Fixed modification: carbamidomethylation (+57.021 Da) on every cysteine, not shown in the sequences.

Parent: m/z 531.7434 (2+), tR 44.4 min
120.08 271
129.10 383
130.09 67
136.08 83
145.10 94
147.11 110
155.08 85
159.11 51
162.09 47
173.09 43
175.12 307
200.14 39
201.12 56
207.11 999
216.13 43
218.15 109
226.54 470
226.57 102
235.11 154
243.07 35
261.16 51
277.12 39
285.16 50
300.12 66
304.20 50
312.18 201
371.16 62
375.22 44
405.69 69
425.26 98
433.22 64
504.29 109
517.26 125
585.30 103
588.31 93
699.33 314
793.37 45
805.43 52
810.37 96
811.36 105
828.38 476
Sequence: SFENCLHR
Certainty: 0.99
PTMs: only the fixed ones
Theoretical neutral mass: 1061.4713 Da
Precursor mass error: +0.9 ppm
Matched intensity: 55%
Cleavages seen: 6 of 7
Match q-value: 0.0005
Peptide ends: one end was not made by the enzyme
Order not fixed by the main ion series: S1-F2
Peaks accounted for: [(207.11, "a2"), (828.38, "y6"), (699.33, "y5"), (175.12, "y1"), (120.08, "imm. F"), (312.18, "y2"), (235.11, "b2"), (811.36, "y6-NH3"), (585.30, "y4"), (425.26, "y3"), (810.37, "y6-H2O"), (405.69, "y6-H2O++"), (277.12, "FE internal")]

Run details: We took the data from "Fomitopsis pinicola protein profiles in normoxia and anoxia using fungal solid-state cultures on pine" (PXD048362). Organism: Fomitopsis pinicola. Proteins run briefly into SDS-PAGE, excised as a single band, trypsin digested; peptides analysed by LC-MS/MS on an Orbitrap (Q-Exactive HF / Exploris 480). Peptides were produced with trypsin as the protease. The mass spectrometer was Orbitrap Exploris 480.